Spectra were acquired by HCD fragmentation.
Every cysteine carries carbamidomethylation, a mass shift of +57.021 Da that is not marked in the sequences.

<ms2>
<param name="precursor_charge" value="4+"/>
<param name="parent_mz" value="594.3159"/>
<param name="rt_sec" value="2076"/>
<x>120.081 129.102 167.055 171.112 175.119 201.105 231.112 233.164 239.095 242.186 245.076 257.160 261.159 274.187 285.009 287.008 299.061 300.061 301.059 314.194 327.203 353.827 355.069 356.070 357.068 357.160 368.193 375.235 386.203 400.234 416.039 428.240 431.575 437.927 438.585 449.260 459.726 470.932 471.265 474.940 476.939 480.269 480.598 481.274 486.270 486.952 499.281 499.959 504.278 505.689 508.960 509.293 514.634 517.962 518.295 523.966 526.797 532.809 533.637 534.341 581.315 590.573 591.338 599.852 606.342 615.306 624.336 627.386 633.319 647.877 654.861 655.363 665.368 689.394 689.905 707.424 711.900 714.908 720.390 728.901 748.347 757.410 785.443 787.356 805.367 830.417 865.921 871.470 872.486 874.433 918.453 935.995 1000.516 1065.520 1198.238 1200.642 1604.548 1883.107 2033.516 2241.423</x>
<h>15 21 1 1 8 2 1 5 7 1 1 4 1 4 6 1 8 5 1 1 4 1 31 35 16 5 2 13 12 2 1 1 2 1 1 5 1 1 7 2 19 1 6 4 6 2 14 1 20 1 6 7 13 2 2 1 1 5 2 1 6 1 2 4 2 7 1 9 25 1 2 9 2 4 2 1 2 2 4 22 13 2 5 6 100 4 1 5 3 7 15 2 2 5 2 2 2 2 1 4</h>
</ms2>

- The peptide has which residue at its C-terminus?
  Arginine, i.e. R.

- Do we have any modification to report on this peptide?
  Yes, report oxidation on M10.

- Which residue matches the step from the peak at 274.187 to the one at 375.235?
  Observed 101.048, residue mass 101.048, matched to threonine (T).

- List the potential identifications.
  1) DKNLKPIKPM(+15.99)QFLGDEETVR (confidence 98%)

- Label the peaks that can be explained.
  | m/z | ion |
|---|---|
| 120.081 | imm(F) |
| 171.112 | LG internal |
| 175.119 | y_1 |
| 233.164 | FL-CO internal |
| 242.186 | LK internal |
| 245.076 | DE internal |
| 257.160 | y_2-NH3 |
| 261.159 | FL internal |
| 274.187 | y_2 |
| 375.235 | y_3 |
| 459.726 | y_8²⁺ |
| 486.270 | b_12³⁺ |
| 504.278 | y_4 |
| 523.966 | b_13³⁺ |
| 581.315 | b_15³⁺ |
| 591.338 | b_10²⁺ |
| 615.306 | y_5-H2O |
| 624.336 | b_16³⁺ |
| 633.319 | y_5 |
| 655.363 | b_11²⁺ |
| 720.390 | b_12-NH3²⁺ |
| 728.901 | b_12²⁺ |
| 748.347 | y_6 |
| 785.443 | b_13²⁺ |
| 787.356 | y_7-H2O |
| 805.367 | y_7 |
| 871.470 | b_15²⁺ |
| 918.453 | y_8 |
| 935.995 | b_16²⁺ |
| 1000.516 | b_17²⁺ |
| 1065.520 | y_9 |

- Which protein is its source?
  Phosphoglycerate mutase 1 (PGAM1, P18669), residues 221 to 240.

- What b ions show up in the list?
  b10, b11, b12, b13, b15, b16 and b17.

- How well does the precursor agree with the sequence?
  From the calculated m/z, 594.3163, an error of -0.7 ppm follows.